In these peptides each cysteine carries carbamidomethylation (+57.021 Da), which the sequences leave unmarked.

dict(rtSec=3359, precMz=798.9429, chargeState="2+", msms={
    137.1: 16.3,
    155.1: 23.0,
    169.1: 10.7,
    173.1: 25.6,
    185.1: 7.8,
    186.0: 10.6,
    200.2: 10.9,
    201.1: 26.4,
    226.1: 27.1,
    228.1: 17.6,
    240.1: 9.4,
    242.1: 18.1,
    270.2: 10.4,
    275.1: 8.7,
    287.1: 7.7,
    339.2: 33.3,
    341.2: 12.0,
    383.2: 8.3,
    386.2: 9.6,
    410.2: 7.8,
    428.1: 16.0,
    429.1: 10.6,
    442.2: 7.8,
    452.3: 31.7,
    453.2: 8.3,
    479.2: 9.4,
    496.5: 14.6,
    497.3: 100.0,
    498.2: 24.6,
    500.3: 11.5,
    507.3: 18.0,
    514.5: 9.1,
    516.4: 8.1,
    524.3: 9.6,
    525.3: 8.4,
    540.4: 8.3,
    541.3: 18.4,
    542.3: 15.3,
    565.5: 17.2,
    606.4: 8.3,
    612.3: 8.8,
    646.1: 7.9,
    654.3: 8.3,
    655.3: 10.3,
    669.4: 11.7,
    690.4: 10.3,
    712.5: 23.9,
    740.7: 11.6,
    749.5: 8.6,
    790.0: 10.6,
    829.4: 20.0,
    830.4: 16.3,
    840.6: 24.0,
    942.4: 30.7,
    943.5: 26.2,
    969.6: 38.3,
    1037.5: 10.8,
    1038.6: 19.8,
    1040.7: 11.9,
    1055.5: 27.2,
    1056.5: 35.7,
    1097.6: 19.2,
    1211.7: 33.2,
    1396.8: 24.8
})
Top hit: VTGQNQEQFLLLAK[Label:13C(6)15N(2)], 0.99
Modified residues: a heavy SILAC label on K14
Theoretical neutral mass: 1595.8763 Da
Mass error: -3.1 ppm
Share of listed intensity explained: 39%
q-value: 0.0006
Protein match: COP9 signalosome complex subunit 7a (COPS7A, Q9UBW8)
Taxon: Homo sapiens
Precursor neutral mass: 1595.871 Da
Fragment assignments:
137.1  y1-H2O
155.1  y1
173.1  a2
201.1  b2
226.1  y2
240.1  b3-H2O
339.2  y3
386.2  b4
452.3  y4
453.2  y4 13C
500.3  b5
565.5  y5
606.4  y10^2+
712.5  y6
749.5  y13^2+
790.0  prec-H2O^2+
840.6  y7
969.6  y8
1097.6  y9
1211.7  y10
1396.8  y12

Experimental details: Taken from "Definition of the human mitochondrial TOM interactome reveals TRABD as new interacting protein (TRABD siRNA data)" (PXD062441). Organism of origin: Homo sapiens. Sample details: strain: HEK293 Flp-In T-REx; material: whole cell lysate; medium: SILAC DMEM high glucose with 10% dialyzed FBS; time: 72 h after siRNA transfection; silac mix: TRABD siRNA versus non-targeting siRNA. Protease for the digest: trypsin. Mass spectrometer: Orbitrap Ascend. Fragmentation method: HCD. The fragment scans are low resolution (about ±0.5 m/z).